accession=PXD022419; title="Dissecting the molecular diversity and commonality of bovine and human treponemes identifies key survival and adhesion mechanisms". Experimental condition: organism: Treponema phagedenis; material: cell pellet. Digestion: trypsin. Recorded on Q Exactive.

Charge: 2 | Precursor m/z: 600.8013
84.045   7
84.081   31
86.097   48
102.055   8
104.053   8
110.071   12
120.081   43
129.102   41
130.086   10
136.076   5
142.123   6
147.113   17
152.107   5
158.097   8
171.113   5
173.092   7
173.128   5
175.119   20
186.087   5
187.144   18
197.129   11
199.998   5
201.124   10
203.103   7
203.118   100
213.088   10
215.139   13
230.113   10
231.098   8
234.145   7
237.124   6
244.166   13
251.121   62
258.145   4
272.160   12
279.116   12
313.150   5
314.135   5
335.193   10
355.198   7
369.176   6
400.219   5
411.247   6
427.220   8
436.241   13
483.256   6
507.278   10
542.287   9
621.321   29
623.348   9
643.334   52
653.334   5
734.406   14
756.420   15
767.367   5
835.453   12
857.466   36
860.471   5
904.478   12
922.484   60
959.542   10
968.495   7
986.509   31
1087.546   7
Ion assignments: {"147.11": "y1 +K", "234.15": "y2 +S", "335.19": "y3 +T", "436.24": "y4 +T", "507.28": "y5 +A", "621.32": "y6 +N", "734.41": "y7 +I", "835.45": "y8 +T", "922.48": "y9 +S", "279.12": "b2 +FM", "129.10": "y1-H2O", "130.09": "y1-NH3", "904.48": "y9-H2O", "251.12": "a2", "400.22": "internal TINA", "84.08": "Imm-K-NH3", "86.10": "Imm-L/I", "104.05": "Imm-M", "120.08": "Imm-F"}
ID: FMSTINATTSK (0.99)
Molecular formula: C51H85N13O18S; Theoretical neutral mass: 1199.5856 Da; Error: +2.0 ppm; Bonds covered: 9 of 10; Precursor neutral mass: 1199.588 Da